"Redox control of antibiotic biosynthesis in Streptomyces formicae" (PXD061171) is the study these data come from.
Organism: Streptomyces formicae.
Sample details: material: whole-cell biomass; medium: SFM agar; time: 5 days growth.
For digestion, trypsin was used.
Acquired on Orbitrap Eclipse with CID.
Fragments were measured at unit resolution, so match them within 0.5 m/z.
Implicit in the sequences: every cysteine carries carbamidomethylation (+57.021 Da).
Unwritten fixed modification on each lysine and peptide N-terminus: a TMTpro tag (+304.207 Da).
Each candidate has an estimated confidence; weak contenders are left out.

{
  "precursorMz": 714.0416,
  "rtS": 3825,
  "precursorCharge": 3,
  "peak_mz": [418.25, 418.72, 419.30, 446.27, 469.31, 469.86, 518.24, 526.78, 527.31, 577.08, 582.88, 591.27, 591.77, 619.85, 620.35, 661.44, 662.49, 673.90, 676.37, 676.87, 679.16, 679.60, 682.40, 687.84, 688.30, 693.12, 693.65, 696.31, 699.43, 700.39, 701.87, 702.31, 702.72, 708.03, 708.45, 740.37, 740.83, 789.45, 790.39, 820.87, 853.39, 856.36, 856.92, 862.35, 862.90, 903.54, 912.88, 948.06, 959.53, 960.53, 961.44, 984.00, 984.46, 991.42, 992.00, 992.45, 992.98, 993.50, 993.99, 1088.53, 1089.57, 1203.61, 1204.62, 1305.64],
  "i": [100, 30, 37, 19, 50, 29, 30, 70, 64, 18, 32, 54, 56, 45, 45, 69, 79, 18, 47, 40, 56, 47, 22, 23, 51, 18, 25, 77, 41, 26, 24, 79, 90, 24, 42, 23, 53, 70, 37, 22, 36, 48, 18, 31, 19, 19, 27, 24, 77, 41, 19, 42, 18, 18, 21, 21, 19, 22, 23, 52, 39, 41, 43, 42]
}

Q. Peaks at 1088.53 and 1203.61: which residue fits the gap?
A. They sit 115.08 apart, and that matches aspartate (D) (residue mass 115.03).

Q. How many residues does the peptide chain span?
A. 17 residues.

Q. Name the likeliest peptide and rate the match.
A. LPPSHTDEGLQCALAAR
Chance of being right: 0.99

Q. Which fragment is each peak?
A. 418.25 -> b1 | 418.72 -> b5^2+ | 469.31 -> b6^2+ | 526.78 -> b7^2+ | 591.77 -> b8^2+ | 619.85 -> b9^2+ | 661.44 -> y6 | 676.37 -> b10^2+ | 699.43 -> b4 | 708.45 -> precursor-H2O^3+ | 740.83 -> b11^2+ | 789.45 -> y7 | 790.39 -> y7 isotope | 820.87 -> b12^2+ | 856.36 -> b13^2+ | 862.35 -> y16^2+ | 903.54 -> b14-H2O^2+ | 912.88 -> b14^2+ | 948.06 -> b15^2+ | 959.53 -> y9 | 960.53 -> y9 isotope | 984.00 -> b16^2+ | 1088.53 -> y10 | 1089.57 -> y10 isotope | 1203.61 -> y11

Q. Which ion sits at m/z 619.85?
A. The peak at m/z 619.85 comes from b9^2+, that is, the first 9 residues (LPPSHTDEG), charge 2+.